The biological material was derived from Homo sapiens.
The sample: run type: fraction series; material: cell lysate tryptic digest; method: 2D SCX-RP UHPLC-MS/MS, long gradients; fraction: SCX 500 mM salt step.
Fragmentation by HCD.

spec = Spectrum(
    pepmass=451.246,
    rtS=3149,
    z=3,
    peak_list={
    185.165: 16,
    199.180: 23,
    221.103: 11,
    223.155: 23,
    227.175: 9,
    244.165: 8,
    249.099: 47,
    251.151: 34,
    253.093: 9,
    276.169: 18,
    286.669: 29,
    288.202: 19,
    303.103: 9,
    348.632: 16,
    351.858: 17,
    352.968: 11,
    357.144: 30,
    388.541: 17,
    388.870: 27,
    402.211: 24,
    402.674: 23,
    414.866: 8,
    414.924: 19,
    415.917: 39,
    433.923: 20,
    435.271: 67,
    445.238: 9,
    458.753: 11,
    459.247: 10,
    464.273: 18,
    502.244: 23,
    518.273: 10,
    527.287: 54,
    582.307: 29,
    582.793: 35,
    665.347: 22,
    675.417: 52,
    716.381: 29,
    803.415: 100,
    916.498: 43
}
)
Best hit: GLQHLSSGHFLR, probability 99%
Theoretical neutral mass: 1350.7157 Da | Measured neutral mass: 1350.716 Da | Residues the ladder does not order: G1-Q3, S7-G8, L11-R12
Annotation: 803.415 is y7 | 435.271 is y3 | 527.287 is y9 2+ | 916.498 is y8 | 582.793 is y10-NH3 2+ | 251.151 is int HL | 582.307 is y10-H2O 2+ | 716.381 is y6 | 286.669 is y4 2+ | 402.211 is y7 2+ | 223.155 is int HL-CO | 288.202 is y2 | 351.858 is y9 3+ | 458.753 is y8 2+ | 518.273 is y9-H2O 2+ | 445.238 is precursor-H2O 3+